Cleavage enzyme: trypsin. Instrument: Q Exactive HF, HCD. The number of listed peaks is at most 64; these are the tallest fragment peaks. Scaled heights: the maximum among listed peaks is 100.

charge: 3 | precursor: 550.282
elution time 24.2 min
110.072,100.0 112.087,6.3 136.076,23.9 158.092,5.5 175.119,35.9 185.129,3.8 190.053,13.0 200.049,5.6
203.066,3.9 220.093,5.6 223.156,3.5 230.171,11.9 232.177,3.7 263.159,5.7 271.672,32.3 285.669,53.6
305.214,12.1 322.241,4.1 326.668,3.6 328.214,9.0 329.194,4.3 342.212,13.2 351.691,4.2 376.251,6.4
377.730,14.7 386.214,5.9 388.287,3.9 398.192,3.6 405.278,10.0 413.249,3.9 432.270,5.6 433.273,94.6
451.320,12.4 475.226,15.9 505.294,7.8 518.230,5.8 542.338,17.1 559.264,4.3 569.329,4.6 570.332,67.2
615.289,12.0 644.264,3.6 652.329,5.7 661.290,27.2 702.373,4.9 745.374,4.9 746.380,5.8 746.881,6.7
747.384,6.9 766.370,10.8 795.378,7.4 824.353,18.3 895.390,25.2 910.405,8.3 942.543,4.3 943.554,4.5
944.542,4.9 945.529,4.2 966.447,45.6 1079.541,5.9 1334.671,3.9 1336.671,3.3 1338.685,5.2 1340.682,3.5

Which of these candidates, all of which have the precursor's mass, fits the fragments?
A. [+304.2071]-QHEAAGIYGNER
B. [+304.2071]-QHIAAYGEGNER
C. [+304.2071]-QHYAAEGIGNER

B
Per candidate, the matched b and y ions number 5 for A, 11 for B and 5 for C.

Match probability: 0.99
Marked peaks:
* 110.072 = Imm-H
* 112.087 = Imm-R-NH3
* 136.076 = Imm-Y
* 158.092 = y1-NH3
* 175.119 = y1
* 185.129 = int IA
* 285.669 = b2 2+
* 305.214 = cleaved tag
* 342.212 = b3 2+
* 377.730 = b4 2+
* 405.278 = a1
* 413.249 = b5 2+
* 433.273 = b1
* 475.226 = y4
* 542.338 = a2
* 570.332 = b2
* 644.264 = y6-NH3
* 661.290 = y6
* 824.353 = y7
* 895.390 = y8